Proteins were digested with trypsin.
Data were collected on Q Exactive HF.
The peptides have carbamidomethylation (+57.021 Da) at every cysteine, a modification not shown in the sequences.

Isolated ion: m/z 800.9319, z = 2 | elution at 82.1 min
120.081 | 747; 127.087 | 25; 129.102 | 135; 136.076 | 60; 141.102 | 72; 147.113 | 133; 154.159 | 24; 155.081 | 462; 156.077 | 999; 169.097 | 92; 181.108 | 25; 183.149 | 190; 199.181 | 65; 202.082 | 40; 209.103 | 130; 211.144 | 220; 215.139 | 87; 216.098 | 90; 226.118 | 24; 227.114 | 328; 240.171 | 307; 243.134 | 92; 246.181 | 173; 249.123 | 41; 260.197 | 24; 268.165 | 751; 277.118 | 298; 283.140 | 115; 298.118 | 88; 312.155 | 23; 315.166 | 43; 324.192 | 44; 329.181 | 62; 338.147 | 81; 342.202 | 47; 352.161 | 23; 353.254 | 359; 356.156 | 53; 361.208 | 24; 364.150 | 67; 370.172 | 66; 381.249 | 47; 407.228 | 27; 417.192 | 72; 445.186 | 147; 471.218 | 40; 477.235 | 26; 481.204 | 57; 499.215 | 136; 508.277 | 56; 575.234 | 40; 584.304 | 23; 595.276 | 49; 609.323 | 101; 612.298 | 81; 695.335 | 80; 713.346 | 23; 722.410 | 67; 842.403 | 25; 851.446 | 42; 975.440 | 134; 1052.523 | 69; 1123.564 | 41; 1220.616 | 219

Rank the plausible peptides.
LPGIPANSELTFDVK 99%

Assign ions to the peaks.
120.08	immonium F
129.10	y1-H2O+
147.11	y1+
183.15	a2+
211.14	b2+
240.17	a3+
246.18	y2+
268.17	b3+
283.14	int(PAN)
353.25	a4+
361.21	y3+
364.15	int(TFD)
370.17	int(PANS)
381.25	b4+
477.24	int(LTFD)
499.22	int(PANSE)
508.28	y4+
609.32	y5+
612.30	int(PANSEL)
722.41	y6+
851.45	y7+
1052.52	y9+
1123.56	y10+
1220.62	y11+